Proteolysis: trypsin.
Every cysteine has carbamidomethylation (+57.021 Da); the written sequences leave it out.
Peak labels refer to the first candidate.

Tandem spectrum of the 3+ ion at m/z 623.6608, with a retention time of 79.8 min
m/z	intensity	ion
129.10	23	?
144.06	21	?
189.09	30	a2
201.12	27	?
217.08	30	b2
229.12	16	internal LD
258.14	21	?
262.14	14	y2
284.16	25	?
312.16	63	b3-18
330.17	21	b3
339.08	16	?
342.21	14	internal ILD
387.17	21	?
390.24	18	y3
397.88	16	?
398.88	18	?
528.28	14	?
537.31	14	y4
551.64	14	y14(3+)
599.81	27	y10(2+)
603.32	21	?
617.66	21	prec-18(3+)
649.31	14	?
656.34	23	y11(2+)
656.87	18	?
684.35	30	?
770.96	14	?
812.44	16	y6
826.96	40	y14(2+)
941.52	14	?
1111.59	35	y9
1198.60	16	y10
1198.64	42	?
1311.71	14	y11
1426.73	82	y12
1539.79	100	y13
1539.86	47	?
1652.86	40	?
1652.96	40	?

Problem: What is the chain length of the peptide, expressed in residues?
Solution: It has 16 residues.

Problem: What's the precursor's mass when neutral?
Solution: Take the m/z, subtract 1.00728, multiply what remains by 3, and you get 1867.961 Da.

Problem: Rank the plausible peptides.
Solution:
- DTILDISGLEQFFKDK, secure, 99%